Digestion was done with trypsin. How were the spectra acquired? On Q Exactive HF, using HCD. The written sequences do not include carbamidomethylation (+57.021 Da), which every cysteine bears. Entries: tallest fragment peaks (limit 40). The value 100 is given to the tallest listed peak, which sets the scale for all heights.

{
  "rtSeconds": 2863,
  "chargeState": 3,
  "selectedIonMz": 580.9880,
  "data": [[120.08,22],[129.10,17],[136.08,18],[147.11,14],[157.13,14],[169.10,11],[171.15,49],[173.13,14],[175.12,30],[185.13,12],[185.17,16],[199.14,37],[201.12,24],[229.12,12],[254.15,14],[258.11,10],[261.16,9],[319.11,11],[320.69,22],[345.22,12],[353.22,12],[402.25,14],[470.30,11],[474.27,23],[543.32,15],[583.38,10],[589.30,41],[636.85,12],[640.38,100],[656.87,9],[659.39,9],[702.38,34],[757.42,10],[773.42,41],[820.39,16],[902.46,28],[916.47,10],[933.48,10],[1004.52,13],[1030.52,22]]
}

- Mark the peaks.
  {"y1 +R": 175.12, "y3 +AV": 345.22, "y4 +E": 474.27, "y5 +D": 589.30, "y6 +L": 702.38, "y7 +A": 773.42, "y8 +E": 902.46, "y9 +Q": 1030.52, "b2 +VV": 199.14, "b5 +VTA": 470.30, "b6 +L": 583.38, "a2": 171.15, "int(AL-CO)": 157.13, "int(VT-CO)": 173.13, "int(AL)": 185.13, "int(VT)": 201.12, "int(LD)": 229.12, "int(QE)": 258.11}

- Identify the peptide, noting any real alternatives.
  VVVTALQQEALDEAVR
How sure: 0.99

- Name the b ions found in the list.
  b2, b5 and b6.

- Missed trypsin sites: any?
  Missed cleavages: none.

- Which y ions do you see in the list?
  y1, y3, y4, y5, y6, y7, y8 and y9.